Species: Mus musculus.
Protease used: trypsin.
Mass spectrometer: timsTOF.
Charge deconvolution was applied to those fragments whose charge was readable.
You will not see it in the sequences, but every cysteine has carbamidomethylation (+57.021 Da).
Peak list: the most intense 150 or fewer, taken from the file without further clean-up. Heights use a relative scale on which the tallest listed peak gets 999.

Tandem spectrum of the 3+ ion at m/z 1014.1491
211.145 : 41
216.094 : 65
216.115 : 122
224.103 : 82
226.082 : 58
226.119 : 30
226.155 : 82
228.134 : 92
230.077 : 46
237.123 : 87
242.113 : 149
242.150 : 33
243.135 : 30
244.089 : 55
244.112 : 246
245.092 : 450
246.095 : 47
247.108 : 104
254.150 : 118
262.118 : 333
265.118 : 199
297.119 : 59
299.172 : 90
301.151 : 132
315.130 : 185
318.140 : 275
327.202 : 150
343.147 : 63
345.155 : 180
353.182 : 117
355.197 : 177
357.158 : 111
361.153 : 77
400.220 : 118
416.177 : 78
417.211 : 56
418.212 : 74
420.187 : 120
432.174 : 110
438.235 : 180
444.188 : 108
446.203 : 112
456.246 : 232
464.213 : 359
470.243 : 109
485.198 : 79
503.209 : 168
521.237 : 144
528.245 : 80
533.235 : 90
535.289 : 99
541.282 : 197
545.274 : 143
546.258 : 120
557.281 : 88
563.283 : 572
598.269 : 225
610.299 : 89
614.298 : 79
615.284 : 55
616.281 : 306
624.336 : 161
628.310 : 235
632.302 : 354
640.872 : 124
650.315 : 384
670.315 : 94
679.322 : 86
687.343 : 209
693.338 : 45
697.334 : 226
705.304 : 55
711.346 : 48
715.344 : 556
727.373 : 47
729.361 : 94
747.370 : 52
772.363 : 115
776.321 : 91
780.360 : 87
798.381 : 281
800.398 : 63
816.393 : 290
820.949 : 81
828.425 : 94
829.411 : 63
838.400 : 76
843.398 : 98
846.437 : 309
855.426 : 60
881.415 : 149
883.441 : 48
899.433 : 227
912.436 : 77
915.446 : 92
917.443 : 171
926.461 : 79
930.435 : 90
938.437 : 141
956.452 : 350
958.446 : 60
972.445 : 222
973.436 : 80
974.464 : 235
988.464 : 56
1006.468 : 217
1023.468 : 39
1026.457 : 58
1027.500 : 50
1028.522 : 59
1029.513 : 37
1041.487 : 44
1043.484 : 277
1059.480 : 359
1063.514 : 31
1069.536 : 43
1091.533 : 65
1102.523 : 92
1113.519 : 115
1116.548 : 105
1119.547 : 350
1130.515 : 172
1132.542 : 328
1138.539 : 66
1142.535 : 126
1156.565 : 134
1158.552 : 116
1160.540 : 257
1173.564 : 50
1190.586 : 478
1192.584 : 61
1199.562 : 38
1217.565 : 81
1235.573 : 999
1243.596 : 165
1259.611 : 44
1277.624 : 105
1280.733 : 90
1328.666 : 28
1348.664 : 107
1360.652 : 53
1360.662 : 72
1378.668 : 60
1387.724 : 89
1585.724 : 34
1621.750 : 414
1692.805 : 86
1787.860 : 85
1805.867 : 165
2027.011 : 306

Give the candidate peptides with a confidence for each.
{"YTAQVSPVCLASTNEALPSGLTCVTTGWG": "99%"}

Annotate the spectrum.
224.103 [PSG-H2O internal]; 237.123 [a2]; 242.113 [PSG internal]; 244.112 [y2-H2O]; 247.108 [b2-H2O]; 262.118 [y2]; 265.118 [b2]; 297.119 [NEA-H2O internal]; 299.172 [AQV internal]; 301.151 [TAQ internal]; 315.130 [NEA internal]; 318.140 [b3-H2O]; 343.147 [TCV-H2O internal]; 345.155 [CLA internal]; 355.197 [LPSG internal]; 357.158 [PVC internal]; 361.153 [TCV internal]; 400.220 [TAQV internal]; 416.177 [TNEA internal]; 420.187 [y4]; 432.174 [STNE internal]; 444.188 [SPVC internal]; 446.203 [b4-H2O]; 456.246 [PSGLT internal]; 464.213 [b4]; 470.243 [PVCL internal]; 521.237 [y5]; 535.289 [a5]; 541.282 [PVCLA internal]; 545.274 [b5-H2O]; 546.258 [b5-NH3]; 563.283 [b5]; 616.281 [PSGLTC internal]; 628.310 [PVCLAS internal]; 632.302 [b6-H2O]; 650.315 [b6]; 729.361 [b7-H2O]; 747.370 [b7]; 828.425 [b8-H2O]; 829.411 [b8-NH3]; 846.437 [b8]; 988.464 [b9-H2O]; 1006.468 [b9]; 1102.523 [b10-NH3]; 1119.547 [b10]; 1138.539 [y11]; 1173.564 [b11-NH3]; 1190.586 [b11]; 1217.565 [y12-H2O]; 1235.573 [y12]; 1259.611 [b12-H2O]; 1277.624 [b12]; 1348.664 [y13]; 1360.662 [b13-H2O]; 1378.668 [b13]; 1621.750 [b15]; 1692.805 [b16]; 1787.860 [b17-H2O]; 1805.867 [b17]